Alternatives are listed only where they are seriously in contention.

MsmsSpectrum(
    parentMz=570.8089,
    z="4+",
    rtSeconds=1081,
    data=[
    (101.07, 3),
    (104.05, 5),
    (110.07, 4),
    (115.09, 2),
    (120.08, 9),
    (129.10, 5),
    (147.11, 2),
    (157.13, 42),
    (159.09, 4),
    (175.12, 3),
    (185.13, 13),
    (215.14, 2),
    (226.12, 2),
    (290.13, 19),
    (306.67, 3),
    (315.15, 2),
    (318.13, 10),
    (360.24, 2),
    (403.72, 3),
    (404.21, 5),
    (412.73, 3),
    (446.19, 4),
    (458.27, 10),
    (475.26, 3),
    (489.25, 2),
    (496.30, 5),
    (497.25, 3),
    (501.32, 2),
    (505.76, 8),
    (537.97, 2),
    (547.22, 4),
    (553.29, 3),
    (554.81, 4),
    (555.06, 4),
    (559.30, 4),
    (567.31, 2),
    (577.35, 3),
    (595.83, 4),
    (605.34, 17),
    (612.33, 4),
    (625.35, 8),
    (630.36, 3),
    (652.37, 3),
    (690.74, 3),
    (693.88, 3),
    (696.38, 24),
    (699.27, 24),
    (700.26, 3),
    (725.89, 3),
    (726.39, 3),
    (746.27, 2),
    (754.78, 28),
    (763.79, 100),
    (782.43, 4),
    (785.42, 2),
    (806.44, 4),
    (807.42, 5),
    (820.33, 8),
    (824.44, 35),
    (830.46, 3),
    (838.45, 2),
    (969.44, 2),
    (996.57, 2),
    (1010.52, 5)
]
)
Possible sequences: {"RSTIFPQM(ox)IGHTLAVHDGRK": "50%", "RSTIFPQM(ox)IGHTIAVHDGRK": "50%"}
These differ only by I and L, which have the same mass.
Explained peaks (top candidate): 147.11 [y1], 360.24 [y3], 475.26 [y4], 159.09 [y4(3+)], 612.33 [y5], 306.67 [y5(2+)], 782.43 [y7], 996.57 [y9], 567.31 [y10(2+)], 595.83 [y11(2+)], 652.37 [y12(2+)], 725.89 [y13(2+)], 838.45 [y15(2+)], 559.30 [y15(3+)], 458.27 [b4], 605.34 [b5], 830.46 [b7], 489.25 [b8(2+)], 785.42 [b14(2+)], 129.10 [y1-18], 806.44 [y15-64(2+)], 1010.52 [y18-17(2+)], 577.35 [a5], 554.81 [parent-64(4+)], 101.07 [imm Q], 104.05 [imm M], 110.07 [imm H], 120.08 [imm F], 555.06 [parent-64(4+)+i], 726.39 [y13(2+)+i]
Apparently also in the isolation window: MWQAEAHIR, charge 2, m/z 571.28; its peaks: 175.12 [y1], 318.13 [b2], 446.19 [b3], 496.30 [y4], 625.35 [y5], 696.38 [y6], 824.44 [y7]

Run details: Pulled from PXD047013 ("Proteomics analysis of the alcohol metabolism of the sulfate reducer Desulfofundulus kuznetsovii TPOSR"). The sample derives from Desulfofundulus sp. TPOSR. Experimental condition: strain: TPOSR (DSM 110707); genome: GCF_011393055.1; material: cells; treatment: lactate (20 mM) as electron donor; time: mid-exponential phase. Proteolysis: trypsin. Mass spectrometer Orbitrap Exploris 480, fragmentation HCD.